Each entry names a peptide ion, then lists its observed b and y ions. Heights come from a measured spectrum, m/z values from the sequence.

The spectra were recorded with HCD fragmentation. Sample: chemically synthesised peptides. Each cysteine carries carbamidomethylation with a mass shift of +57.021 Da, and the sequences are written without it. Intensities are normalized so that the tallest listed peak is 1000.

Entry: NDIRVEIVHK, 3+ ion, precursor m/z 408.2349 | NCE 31
(147.113 m/z, 460) "y(1)"
(192.124 m/z, 110) "y(3) 2+"
(230.077 m/z, 190) "b(2)"
(248.666 m/z, 180) "y(4) 2+"
(284.172 m/z, 990) "y(2)"
(383.240 m/z, 680) "y(3)"
(440.772 m/z, 620) "y(7) 2+"
(496.324 m/z, 560) "y(4)"
(497.314 m/z, 1000) "y(8) 2+"
(554.827 m/z, 410) "y(9) 2+"
(625.367 m/z, 190) "y(5)"
(724.435 m/z, 130) "y(6)"
(727.373 m/z, 60) "b(6)"

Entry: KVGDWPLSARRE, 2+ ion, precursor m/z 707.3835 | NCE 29
(304.162 m/z, 20) "y(2)"
(400.219 m/z, 180) "b(4)"
(414.738 m/z, 20) "y(7) 2+"
(507.778 m/z, 1000) "y(8) 2+"
(565.291 m/z, 30) "y(9) 2+"
(586.298 m/z, 30) "b(5)"
(593.802 m/z, 50) "y(10) 2+"
(618.332 m/z, 10) "y(5)"
(633.857 m/z, 160) "b(11) 2+"
(828.469 m/z, 60) "y(7)"
(1014.548 m/z, 110) "y(8)"
(1186.596 m/z, 20) "y(10)"

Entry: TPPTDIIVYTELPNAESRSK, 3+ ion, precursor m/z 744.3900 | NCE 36
(147.113 m/z, 30) "y(1)"
(199.108 m/z, 160) "b(2)"
(234.145 m/z, 10) "y(2)"
(296.160 m/z, 50) "b(3)"
(390.246 m/z, 20) "y(3)"
(444.730 m/z, 230) "y(8) 2+"
(477.278 m/z, 140) "y(4)"
(501.272 m/z, 20) "y(9) 2+"
(606.321 m/z, 80) "y(5)"
(625.319 m/z, 70) "b(6)"
(677.358 m/z, 170) "y(6)"
(738.403 m/z, 140) "b(7)"
(791.401 m/z, 210) "y(7)"
(837.472 m/z, 150) "b(8)"
(888.453 m/z, 1000) "y(8)"
(1000.535 m/z, 40) "b(9)"
(1001.537 m/z, 140) "y(9)"
(1130.580 m/z, 100) "y(10)"
(1231.628 m/z, 110) "y(11)"
(1394.691 m/z, 160) "y(12)"
(1493.759 m/z, 130) "y(13)"
(1606.844 m/z, 30) "y(14)"

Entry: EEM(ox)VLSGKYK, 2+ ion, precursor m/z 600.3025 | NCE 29
(147.113 m/z, 130) "y(1)"
(259.092 m/z, 150) "b(2)"
(310.176 m/z, 200) "y(2)"
(406.128 m/z, 230) "b(3)"
(438.271 m/z, 30) "y(3)"
(471.260 m/z, 290) "y(8) 2+"
(495.293 m/z, 270) "y(4)"
(505.196 m/z, 90) "b(4)"
(535.781 m/z, 80) "y(9) 2+"
(582.325 m/z, 1000) "y(5)"
(618.280 m/z, 30) "b(5)"
(695.409 m/z, 930) "y(6)"
(794.477 m/z, 440) "y(7)"
(890.429 m/z, 10) "b(8)"
(941.512 m/z, 220) "y(8)"
(1053.492 m/z, 60) "b(9)"

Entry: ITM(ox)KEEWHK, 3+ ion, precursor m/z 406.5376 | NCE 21
(147.113 m/z, 20) "y(1)"
(215.139 m/z, 50) "b(2)"
(470.251 m/z, 40) "y(3)"
(502.237 m/z, 230) "y(7) 2+"
(536.250 m/z, 20) "b(8) 2+"
(552.761 m/z, 1000) "y(8) 2+"
(728.336 m/z, 10) "y(5)"
(856.431 m/z, 20) "y(6)"